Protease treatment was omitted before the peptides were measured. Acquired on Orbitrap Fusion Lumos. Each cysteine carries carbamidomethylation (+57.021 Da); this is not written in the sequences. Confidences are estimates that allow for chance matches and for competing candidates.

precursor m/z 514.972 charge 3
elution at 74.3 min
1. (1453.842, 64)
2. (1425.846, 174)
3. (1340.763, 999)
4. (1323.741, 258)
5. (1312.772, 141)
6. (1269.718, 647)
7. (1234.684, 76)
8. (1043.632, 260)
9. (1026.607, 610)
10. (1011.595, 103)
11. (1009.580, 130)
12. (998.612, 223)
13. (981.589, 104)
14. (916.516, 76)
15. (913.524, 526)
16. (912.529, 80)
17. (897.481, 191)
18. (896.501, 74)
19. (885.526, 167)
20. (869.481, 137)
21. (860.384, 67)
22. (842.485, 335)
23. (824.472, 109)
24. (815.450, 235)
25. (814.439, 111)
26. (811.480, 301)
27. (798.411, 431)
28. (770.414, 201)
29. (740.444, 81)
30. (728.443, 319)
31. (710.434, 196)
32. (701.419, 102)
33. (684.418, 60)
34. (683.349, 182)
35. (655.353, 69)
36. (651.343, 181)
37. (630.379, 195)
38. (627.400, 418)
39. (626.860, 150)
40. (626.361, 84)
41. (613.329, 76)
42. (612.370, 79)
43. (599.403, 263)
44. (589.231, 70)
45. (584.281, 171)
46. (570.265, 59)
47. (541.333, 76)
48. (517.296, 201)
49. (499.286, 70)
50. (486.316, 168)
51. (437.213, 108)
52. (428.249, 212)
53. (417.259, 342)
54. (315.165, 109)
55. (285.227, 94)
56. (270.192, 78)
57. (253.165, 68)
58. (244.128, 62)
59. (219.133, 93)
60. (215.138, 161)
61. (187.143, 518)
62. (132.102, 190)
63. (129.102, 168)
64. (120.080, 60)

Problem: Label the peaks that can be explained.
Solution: 120.080 [immonium F], 187.143 [int. LT-CO], 215.138 [int. LT], 244.128 [int. KD], 253.165 [b2-NH3], 270.192 [b2], 315.165 [int. KDA], 417.259 [b3], 428.249 [int. AIKD], 499.286 [y5-H2O], 517.296 [y5], 599.403 [a5], 612.370 [y6-H2O], 626.361 [b11-H2O 2+], 626.860 [b11-NH3 2+], 627.400 [b5], 630.379 [y6], 701.419 [y7], 710.434 [b6-H2O], 728.443 [b6], 815.450 [y8], 824.472 [b7-H2O], 842.485 [b7], 885.526 [a8], 896.501 [b8-NH3], 913.524 [b8], 916.516 [y9], 998.612 [a9], 1009.580 [b9-NH3], 1026.607 [b9], 1269.718 [b11], 1312.772 [a12], 1323.741 [b12-NH3], 1340.763 [b12], 1425.846 [a13], 1453.842 [b13]

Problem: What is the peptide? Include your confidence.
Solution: LRFPLTNAIKDALA [99%]

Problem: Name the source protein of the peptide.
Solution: Chitinase-3-like protein 1 (CHI3L1, P36222, Homo sapiens), residues 368 to 381.

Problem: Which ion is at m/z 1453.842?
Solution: The annotation at m/z 1453.842 is b13, which stands for the first 13 residues (LRFPLTNAIKDAL), charge 1+.

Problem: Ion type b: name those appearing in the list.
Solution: b2, b3, b5, b6, b7, b8, b9, b11, b12 and b13.